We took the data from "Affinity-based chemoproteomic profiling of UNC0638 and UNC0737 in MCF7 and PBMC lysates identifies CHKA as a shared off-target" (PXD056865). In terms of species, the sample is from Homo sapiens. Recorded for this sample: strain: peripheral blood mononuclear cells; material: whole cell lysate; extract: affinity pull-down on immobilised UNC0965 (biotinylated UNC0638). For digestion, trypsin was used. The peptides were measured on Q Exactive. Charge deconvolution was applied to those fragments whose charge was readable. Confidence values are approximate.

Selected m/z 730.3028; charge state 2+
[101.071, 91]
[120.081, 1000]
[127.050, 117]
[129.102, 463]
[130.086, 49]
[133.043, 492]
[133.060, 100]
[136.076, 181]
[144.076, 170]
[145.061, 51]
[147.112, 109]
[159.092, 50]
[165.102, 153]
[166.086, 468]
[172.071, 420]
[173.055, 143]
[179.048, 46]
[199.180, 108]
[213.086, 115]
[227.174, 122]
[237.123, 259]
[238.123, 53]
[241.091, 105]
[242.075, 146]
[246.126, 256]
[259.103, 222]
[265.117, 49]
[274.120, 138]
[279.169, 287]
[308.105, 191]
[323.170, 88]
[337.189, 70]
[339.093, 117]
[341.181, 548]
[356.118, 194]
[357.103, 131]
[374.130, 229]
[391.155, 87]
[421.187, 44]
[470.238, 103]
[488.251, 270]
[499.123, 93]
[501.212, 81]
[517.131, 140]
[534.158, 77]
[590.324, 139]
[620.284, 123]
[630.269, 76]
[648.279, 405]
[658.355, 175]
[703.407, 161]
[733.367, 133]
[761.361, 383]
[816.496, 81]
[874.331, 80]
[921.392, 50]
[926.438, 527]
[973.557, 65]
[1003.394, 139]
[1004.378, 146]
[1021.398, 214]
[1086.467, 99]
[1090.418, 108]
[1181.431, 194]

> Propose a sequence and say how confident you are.
NGSDC[Carbamidomethyl]PDKFC[Carbamidomethyl]LF
Estimated probability: 0.99

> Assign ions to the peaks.
120.08 → F immonium
127.05 → int(GS-H2O)
133.04 → C(cam) immonium
144.08 → a2
145.06 → int(GS)
166.09 → y1
172.07 → b2
213.09 → int(PD)
241.09 → b3-H2O
242.08 → b3-NH3
246.13 → int(C[Carbamidomethyl]L-CO)
259.10 → b3
274.12 → int(C[Carbamidomethyl]L)
279.17 → y2
308.11 → int(FC[Carbamidomethyl])
341.18 → int(PDK)
356.12 → b4-H2O
357.10 → b4-NH3
374.13 → b4
421.19 → y3-H2O
488.25 → int(PDKF)
501.21 → int(C[Carbamidomethyl]PDK)
517.13 → b5-NH3
534.16 → b5
648.28 → int(PDKFC[Carbamidomethyl])
761.36 → int(PDKFC[Carbamidomethyl]L)
874.33 → b8
926.44 → y7
1003.39 → b9-H2O
1004.38 → b9-NH3
1021.40 → b9
1086.47 → y8
1181.43 → b10

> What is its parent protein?
Lactotransferrin (LTF, P02788), residues 642 to 653.